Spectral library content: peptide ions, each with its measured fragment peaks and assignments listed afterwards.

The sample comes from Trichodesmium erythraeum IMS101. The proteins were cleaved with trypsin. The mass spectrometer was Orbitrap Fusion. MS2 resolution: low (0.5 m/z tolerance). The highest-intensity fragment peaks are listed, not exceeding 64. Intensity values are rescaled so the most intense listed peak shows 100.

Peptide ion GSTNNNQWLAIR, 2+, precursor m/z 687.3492
129.02 29
136.03 65
157.02 83 = y1-H2O
175.08 56 = y1
183.02 18
185.07 39
199.12 25
201.04 21
231.06 28
249.12 18
288.15 36 = y2
342.09 18 = b4-H2O
343.05 22 = b4-NH3
344.14 25
358.05 18
359.17 32 = y3
401.59 18
451.16 18
472.25 40 = y4
478.23 18
509.10 21
514.12 18
542.21 22
555.10 19
560.23 29
567.26 18
601.14 29
614.19 18
629.21 19
635.21 21
649.80 34
658.28 25 = y5
666.71 31
667.26 48
684.25 18
692.73 19
699.26 28 = b7-NH3
716.16 29 = b7
724.91 29
725.29 20
743.33 19
767.77 67
768.28 100
768.82 24
769.32 23
784.39 23
786.46 26 = y6
787.40 20
799.84 29
840.21 19
849.30 37
849.79 80
850.31 36
874.34 23 = a8
881.31 24
881.82 26
882.37 39
900.34 38 = y7
906.32 56
906.87 35
938.09 18
957.39 21
962.34 35
1027.24 22
Confidence: 99%

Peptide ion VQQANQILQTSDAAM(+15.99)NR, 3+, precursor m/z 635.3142
221.05 36
228.16 39
242.08 25
314.10 32
335.13 26 = b6++
356.10 53 = b3
357.23 24
425.12 40
427.13 45 = b4
436.13 28 = y3
442.07 41
456.09 29
475.38 33
492.00 45
507.17 57 = y4
508.04 38
510.18 25
513.03 33
514.25 95
515.23 57
521.63 26
523.06 24
526.07 26
527.07 26
530.25 33
537.12 30
541.20 30 = b5
542.24 28
545.20 25
553.17 38
567.33 33
572.18 27
578.17 86 = y5
579.18 30 = y5 isotope
600.30 36
614.15 37
623.07 24
625.65 24
629.20 38 = p-H2O+++
652.34 45
669.27 100 = b6
670.22 42 = b6 isotope
682.23 27 = y12++
693.24 69 = y6
707.56 24
716.24 68
717.28 46
765.33 35
766.32 27
780.21 48 = y7
781.31 44
782.31 69 = b7
791.35 30
817.31 93
818.32 79
881.30 70 = y8
882.34 33 = y8 isotope
927.42 26
928.25 25
945.30 55
946.38 33
1009.43 26 = y9
1020.40 67
1058.50 45
Confidence: 99%

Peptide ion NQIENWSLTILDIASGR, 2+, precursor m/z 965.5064
226.04 37 = b2-NH3
227.09 23
243.07 91 = b2
277.10 24
280.08 21
294.99 27
298.13 25
310.92 17
339.11 22 = b3-NH3
346.00 23
356.10 33 = b3
357.14 16
373.16 18 = y4-NH3
390.11 43 = y4
409.90 23
423.98 19
484.93 34
492.17 22
498.23 19
503.26 70 = y5
567.21 20
579.65 22
599.23 17 = b5
604.67 17
612.18 21
618.12 21 = y6
631.29 24
634.10 16
649.73 17
650.39 27
652.18 16
655.23 21
661.70 18
678.16 26
679.12 27
697.13 18
731.26 70 = y7
732.35 18 = y7 isotope
741.24 22
751.02 22
758.09 28
768.18 17 = b6-NH3
773.13 26
779.03 21
795.19 20
844.31 25 = y8 or a7
845.40 22
851.05 21
945.47 24 = y9
946.46 19
958.56 18
1003.93 35
1051.45 24
1058.54 74 = y10
1134.92 25
1145.57 100 = y11
1146.42 71 = y11 isotope
1331.69 37 = y12
1445.63 32 = y13
1556.49 23
1574.77 64 = y14
1575.80 36 = y14 isotope
1593.66 20 = b14-H2O
1721.67 17
Confidence: 99%

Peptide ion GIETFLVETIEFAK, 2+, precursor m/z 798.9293
143.13 100 = a2
171.07 62 = b2
195.04 24
212.98 31
221.04 34
229.05 25
245.09 42
258.96 26
300.02 33 = b3
313.83 25
333.13 25
340.10 23
343.08 23
358.10 25
365.20 29 = y3
401.12 56 = b4
414.83 25
417.08 28
425.23 26
426.32 36
430.06 25
435.17 23
460.05 27
461.20 28
473.04 54
494.18 65 = y4
499.06 30
501.54 26
529.11 37
530.09 68 = b5-H2O
536.15 35
540.16 23
548.57 24
552.17 26
588.16 27
590.26 49
607.20 88 = y5
631.51 32
672.85 30
683.27 27
703.46 31
709.26 26
744.99 24
747.26 45
748.33 24
767.17 34
771.32 27
772.26 24
779.35 29
801.18 45
802.40 25
826.80 25
832.25 31
834.91 23
837.32 65 = y7
838.21 41 = y7 isotope
874.73 34
891.39 51
936.45 27 = y8
937.36 30
945.13 24
964.46 25
1049.45 48 = y9
1069.43 31
Confidence: 99%